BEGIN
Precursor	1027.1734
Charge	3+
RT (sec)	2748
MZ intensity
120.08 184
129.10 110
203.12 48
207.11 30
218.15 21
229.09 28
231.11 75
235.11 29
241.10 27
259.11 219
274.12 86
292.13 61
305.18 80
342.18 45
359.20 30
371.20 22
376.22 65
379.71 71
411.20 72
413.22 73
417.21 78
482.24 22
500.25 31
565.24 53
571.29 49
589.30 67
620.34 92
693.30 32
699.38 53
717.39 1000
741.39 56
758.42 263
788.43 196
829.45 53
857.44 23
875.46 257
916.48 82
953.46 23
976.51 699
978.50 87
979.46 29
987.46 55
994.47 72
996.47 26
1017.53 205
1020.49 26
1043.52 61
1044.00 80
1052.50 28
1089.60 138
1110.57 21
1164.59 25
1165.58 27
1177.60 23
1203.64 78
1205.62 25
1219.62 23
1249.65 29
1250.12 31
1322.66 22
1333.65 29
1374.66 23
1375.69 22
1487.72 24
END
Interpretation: FSGFGSGAGGK[+42.0106]PLEGLSNGNNITSAPPFASAK
Confidence: favoured
Not ruled out: [+42.0106]-FSGFGSGAGGKPLEGLSNGNNITSAPPFASAK [outside chance]
Protein: Nuclear pore complex protein Nup50 (NUP50, Q9UKX7)
Residues: 73-104
Species: Homo sapiens
Fragment assignments under the best match: 717.39 [y(7)]; 976.51 [y(10)]; 875.46 [y(9)]; 788.43 [y(8)]; 120.08 [Imm-F]; 1089.60 [y(11)]; 129.10 [y(1)-H2O]; 620.34 [y(6)]; 274.12 [b(3)-H2O]; 1044.00 [b(22)-NH3^2]; 305.18 [y(3)]; 1203.64 [y(12)]; 413.22 [int. APPF]; 376.22 [y(4)]; 292.13 [b(3)]; 987.46 [b(21)-NH3^2]; 565.24 [b(6)-H2O]; 699.38 [y(7)-H2O]; 571.29 [int. PPFASA]; 342.18 [int. NNI]; 693.30 [b(8)-H2O]; 500.25 [int. PPFAS]; 359.20 [y(7)^2]; 207.11 [a(2)]; 235.11 [b(2)]; 229.09 [int. NN]; 1052.50 [b(22)^2]; 1487.72 [b(16)-NH3]; 857.44 [y(9)-H2O]; 218.15 [y(2)]

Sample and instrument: Species of origin: Homo sapiens. The sample was digested using trypsin. The peptide ions were fragmented by HCD.